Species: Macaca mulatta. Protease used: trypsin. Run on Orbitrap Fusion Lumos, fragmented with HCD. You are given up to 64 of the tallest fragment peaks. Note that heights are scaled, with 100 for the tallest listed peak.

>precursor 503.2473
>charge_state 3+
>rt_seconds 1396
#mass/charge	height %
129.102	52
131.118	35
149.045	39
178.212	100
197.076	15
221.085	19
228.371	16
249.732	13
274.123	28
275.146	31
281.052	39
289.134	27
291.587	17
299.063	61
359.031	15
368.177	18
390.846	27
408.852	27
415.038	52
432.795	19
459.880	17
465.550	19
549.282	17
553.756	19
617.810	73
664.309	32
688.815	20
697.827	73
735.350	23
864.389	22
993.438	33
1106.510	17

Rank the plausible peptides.
  LC(cam)KIEEADC(cam)KNK (very high, 99%)

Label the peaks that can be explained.
129.102 y_1-H2O+, 274.123 b_2+, 275.146 y_4++, 289.134 int. C(cam)K, 368.177 y_6++, 465.550 y_11+++, 549.282 y_4+, 553.756 y_9++, 617.810 y_10++, 664.309 y_5+, 688.815 y_11-H2O++, 697.827 y_11++, 735.350 y_6+, 864.389 y_7+, 993.438 y_8+, 1106.510 y_9+